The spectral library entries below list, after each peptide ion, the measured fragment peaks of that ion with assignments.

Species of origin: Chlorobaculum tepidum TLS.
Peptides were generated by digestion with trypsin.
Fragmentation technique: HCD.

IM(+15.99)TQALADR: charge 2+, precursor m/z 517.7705
790.3721  1.00
774.4096  0.59 "y7"
450.2458  0.39
245.0950  0.34
181.0968  0.28
180.1013  0.25
435.2347  0.23
545.3040  0.17 "y5"
726.3856  0.16
215.1383  0.16
549.3138  0.15
564.2767  0.15
474.2657  0.14 "y4"
1001.3212  0.14
673.2856  0.13
672.7848  0.13
673.3627  0.12 "y6"
371.2399  0.12
425.2035  0.11
418.2078  0.11
361.1826  0.11 "y3"
303.1770  0.11
832.4323  0.11
509.2617  0.10
680.2639  0.10
936.4411  0.10
729.3499  0.10
857.4417  0.10 "y8-CH4SO"
537.2545  0.09
261.1265  0.09 "b2"
873.4059  0.09
807.3986  0.09
872.2634  0.09
292.1286  0.09
307.6911  0.08
244.1006  0.08
197.1279  0.07 "b2-CH4SO"
678.3580  0.07
663.7773  0.06
693.3138  0.06
Match confidence: near certain

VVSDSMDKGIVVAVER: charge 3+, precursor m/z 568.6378
842.5085  1.00 "y8"
753.3846  0.98 "y14++"
1023.4883  0.74
672.4036  0.55 "y6"
573.3355  0.48 "y5"
474.2669  0.42 "y4"
199.1439  0.34 "b2"
970.6036  0.27 "y9"
895.4299  0.27
290.0982  0.22 "internal-SDS"
652.3553  0.21 "y12++"
1085.6305  0.21 "y10"
802.9182  0.21 "y15++"
966.4667  0.19
785.4858  0.18 "y7"
1032.5029  0.15 "b10"
403.2297  0.14 "y3"
485.8055  0.14 "y9++"
919.4190  0.14 "b9"
333.1924  0.14
244.1290  0.14 "internal-DK"
709.8718  0.12 "y13++"
226.1183  0.11
203.0663  0.11 "internal-SD"
933.4321  0.10
334.1066  0.10 "internal-DSM"
721.2820  0.09
272.0876  0.09 "internal-SDS-H2O"
834.3672  0.09
446.2761  0.08
806.3675  0.08
304.1617  0.08 "y2"
534.2711  0.08
838.4059  0.07
744.3773  0.07 "y14-H2O++"
723.3803  0.07
1216.6724  0.06 "y11"
703.2706  0.06
633.3384  0.05
287.1349  0.05 "y2-NH3"
Match confidence: near certain

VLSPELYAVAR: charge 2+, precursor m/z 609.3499
660.4033  1.00
1005.5344  0.68 "y9"
918.5026  0.68 "y8"
579.3250  0.52 "y5"
1046.5842  0.52
773.4866  0.51
888.5139  0.50
692.4077  0.44 "y6"
459.7549  0.43 "y8++"
185.1647  0.42 "a2"
213.1595  0.32 "b2"
821.4528  0.31 "y7"
559.3551  0.28
1117.6168  0.23
416.2610  0.21 "y4"
989.5621  0.19
227.1028  0.18 "internal-PE"
228.1338  0.18
530.3024  0.17
340.1853  0.12 "internal-PEL"
643.3859  0.12
274.1031  0.12
256.0919  0.11
1002.3572  0.11
314.1336  0.11 "internal-SPE"
658.4221  0.10
671.0022  0.10
355.0685  0.10
562.6399  0.09
442.2343  0.09
289.9415  0.09
472.3272  0.09
211.1820  0.09
427.2160  0.08 "internal-LSPE"
360.8164  0.08
345.1404  0.08
315.2022  0.08
204.6741  0.08
263.1843  0.07
251.2834  0.07
Match confidence: near certain

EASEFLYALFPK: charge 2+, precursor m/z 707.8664
244.1655  1.00 "y2"
738.4203  0.61 "y6"
391.2349  0.46 "y3"
851.5047  0.40 "y7"
998.5721  0.38 "y8"
217.0818  0.36 "internal-SE"
575.3568  0.32 "y5"
199.0711  0.27 "internal-SE-H2O"
399.1516  0.26 "b4-H2O"
348.1923  0.25 "internal-LYA"
270.1086  0.22 "b3-H2O"
381.1411  0.22
183.0764  0.22 "b2-H2O"
201.1234  0.21
495.2609  0.21 "internal-FLYA"
201.0869  0.19 "b2"
364.1512  0.19 "internal-SEF"
546.2205  0.18 "b5-H2O"
226.1549  0.17 "y2-H2O"
1214.6489  0.15 "y10"
659.3058  0.14 "b6-H2O"
608.3455  0.12
235.1076  0.12 "internal-YA"
1007.5461  0.11
504.3191  0.10 "y4"
915.0029  0.10
288.1194  0.09 "b3"
277.1185  0.09 "internal-EF"
261.1599  0.09 "internal-FL"
346.1407  0.08 "internal-SEF-H2O"
189.0869  0.08 "internal-SE-CO"
1127.6147  0.08 "y9"
233.1652  0.08 "internal-FL-CO"
580.3513  0.08
461.2769  0.07 "internal-LYAL"
632.3719  0.07
424.2228  0.07 "internal-FLY"
467.2645  0.07
272.1604  0.07
747.4023  0.07
Match confidence: near certain

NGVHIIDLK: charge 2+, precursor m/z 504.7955
260.1968  1.00 "y2"
479.2619  0.40 "internal-HIID"
749.3949  0.39 "b7"
408.1994  0.33 "b4"
738.4522  0.29 "y6"
747.3799  0.28
521.2841  0.24 "b5"
251.1503  0.21 "internal-HI"
601.3930  0.20 "y5"
233.1646  0.19
391.1729  0.18 "b4-NH3"
488.3087  0.16 "y4"
732.3682  0.15 "b7-NH3"
271.1400  0.14 "b3"
369.7295  0.13 "y6++"
223.1553  0.13 "internal-HI-CO"
242.1863  0.12 "y2-H2O"
493.2892  0.10 "a5"
301.0593  0.09
300.0625  0.09
470.3086  0.09
342.2027  0.09 "internal-IID"
375.2243  0.09 "y3"
299.0622  0.09
547.2999  0.08
389.2513  0.07
261.1597  0.07
592.3472  0.07
634.3665  0.07 "b6"
417.0338  0.07
419.2398  0.07
374.1465  0.06
502.3351  0.06
616.4223  0.06
496.2832  0.06 "p-NH3++"
715.3427  0.06
380.2049  0.06 "a4"
254.1134  0.05 "b3-NH3"
402.2139  0.05
645.3376  0.05
Match confidence: near certain